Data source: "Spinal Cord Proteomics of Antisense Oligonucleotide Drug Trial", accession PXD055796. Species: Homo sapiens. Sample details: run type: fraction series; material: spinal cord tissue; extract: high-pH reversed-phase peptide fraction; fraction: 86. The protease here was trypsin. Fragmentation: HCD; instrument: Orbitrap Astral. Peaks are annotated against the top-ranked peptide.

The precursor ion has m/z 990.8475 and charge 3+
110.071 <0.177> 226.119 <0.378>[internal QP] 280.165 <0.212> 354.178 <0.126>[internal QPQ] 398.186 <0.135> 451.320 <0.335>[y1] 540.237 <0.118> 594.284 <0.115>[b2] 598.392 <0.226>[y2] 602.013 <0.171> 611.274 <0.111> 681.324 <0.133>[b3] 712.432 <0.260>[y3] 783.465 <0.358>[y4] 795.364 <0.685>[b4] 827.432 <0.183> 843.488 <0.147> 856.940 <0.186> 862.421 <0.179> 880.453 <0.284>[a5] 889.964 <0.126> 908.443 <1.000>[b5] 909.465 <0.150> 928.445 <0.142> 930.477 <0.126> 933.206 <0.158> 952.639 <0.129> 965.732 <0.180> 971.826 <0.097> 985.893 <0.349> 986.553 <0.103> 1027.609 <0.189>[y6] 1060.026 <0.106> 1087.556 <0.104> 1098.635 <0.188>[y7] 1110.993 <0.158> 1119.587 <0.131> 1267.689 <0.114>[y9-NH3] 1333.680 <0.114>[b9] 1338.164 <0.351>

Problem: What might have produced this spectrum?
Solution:
  [TMTpro]-EC[Carbamidomethyl]SNIPLSQPQQGEAMLANFK[TMTpro] 0.99

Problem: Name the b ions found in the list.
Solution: b2, b3, b4, b5 and b9.

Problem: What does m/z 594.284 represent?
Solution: The signal at m/z 594.284 corresponds to b2, namely the first 2 residues (EC), charge 1+.